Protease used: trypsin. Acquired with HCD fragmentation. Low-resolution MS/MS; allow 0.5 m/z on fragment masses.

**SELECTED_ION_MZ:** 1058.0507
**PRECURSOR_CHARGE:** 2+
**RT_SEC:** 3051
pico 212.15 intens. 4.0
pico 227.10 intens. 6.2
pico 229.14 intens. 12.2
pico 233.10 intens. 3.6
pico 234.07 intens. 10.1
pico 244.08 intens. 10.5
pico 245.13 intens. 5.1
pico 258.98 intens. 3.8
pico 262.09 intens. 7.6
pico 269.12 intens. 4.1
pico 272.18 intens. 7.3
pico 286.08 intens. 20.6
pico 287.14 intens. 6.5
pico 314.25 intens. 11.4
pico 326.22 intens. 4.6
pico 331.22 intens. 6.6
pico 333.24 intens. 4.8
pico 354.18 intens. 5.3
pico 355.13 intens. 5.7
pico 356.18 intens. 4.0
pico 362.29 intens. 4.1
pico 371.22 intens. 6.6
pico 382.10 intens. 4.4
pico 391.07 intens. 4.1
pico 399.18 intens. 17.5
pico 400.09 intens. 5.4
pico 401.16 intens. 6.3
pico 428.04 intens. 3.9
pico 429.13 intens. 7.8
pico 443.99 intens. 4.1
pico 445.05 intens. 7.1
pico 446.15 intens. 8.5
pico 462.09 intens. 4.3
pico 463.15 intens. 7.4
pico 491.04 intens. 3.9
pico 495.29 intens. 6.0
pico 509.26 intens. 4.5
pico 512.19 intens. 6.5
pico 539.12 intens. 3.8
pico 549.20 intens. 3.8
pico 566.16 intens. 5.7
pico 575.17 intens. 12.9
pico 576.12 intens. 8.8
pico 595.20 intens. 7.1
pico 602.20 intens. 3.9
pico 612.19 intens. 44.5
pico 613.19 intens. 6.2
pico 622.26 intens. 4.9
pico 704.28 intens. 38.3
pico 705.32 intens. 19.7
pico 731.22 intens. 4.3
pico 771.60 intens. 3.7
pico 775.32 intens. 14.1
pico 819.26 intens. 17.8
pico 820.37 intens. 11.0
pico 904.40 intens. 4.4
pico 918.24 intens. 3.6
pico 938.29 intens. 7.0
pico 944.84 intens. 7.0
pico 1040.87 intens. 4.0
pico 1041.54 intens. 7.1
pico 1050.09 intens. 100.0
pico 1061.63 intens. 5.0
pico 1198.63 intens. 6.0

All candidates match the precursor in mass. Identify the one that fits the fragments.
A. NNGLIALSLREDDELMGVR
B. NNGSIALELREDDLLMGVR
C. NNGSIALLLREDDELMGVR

A fits best. b and y ions matched in the spectrum: 9 for A, 7 for B and 7 for C.

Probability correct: 0.99
Peak labels: {"331.22": "y3+", "462.09": "y4+", "575.17": "y5+", "704.28": "y6+", "819.26": "y7+", "229.14": "b2+", "286.08": "b3+", "399.18": "b4+", "512.19": "b5+", "314.25": "y3-NH3+", "212.15": "b2-NH3+", "269.12": "b3-NH3+", "382.10": "b4-NH3+", "495.29": "b5-NH3+", "566.16": "b6-NH3+", "371.22": "a4+", "400.09": "b4+ M+1", "705.32": "y6+ M+1", "820.37": "y7+ M+1"}